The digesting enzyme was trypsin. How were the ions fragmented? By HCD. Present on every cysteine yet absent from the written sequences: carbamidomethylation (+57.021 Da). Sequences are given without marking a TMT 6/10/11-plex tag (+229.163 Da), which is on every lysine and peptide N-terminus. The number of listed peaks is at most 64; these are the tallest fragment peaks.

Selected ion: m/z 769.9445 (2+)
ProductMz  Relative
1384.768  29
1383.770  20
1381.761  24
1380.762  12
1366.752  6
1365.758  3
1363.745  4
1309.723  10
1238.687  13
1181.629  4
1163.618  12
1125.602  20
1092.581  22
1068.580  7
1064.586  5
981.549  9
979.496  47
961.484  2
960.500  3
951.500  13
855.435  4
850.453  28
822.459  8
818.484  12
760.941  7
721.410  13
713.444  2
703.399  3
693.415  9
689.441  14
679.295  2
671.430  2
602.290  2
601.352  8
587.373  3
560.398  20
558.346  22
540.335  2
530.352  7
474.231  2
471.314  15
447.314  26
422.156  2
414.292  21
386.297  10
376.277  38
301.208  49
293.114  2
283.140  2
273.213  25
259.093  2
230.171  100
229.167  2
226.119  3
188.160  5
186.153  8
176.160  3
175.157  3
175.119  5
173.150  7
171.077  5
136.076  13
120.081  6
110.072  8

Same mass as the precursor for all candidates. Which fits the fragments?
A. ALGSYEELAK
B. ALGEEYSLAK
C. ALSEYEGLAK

A
Matches (b and y ions) = 18 for A, 12 for B and 10 for C.

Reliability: almost certain, 99%
Interpreted peaks: 230.171: whole tag; 301.208: b1; 979.496: b7; 376.277: y1; 850.453: b6; 447.314: y2; 273.213: a1; 1092.581: b8; 558.346: b4; 414.292: b2; 560.398: y3; 1125.602: y8; 471.314: b3; 689.441: y4; 1238.687: y9; 136.076: imm. Y; 951.500: a7; 721.410: b5; 1163.618: b9; 818.484: y5; 386.297: a2; 693.415: a5; 981.549: y6; 822.459: a6; 530.352: a4; 760.941: parent-H2O²⁺; 1068.580: y7; 1064.586: a8; 703.399: b5-H2O; 293.114: int. YE; 671.430: y4-H2O; 422.156: int. YEE; 259.093: int. EE; 961.484: b7-H2O; 540.335: b4-H2O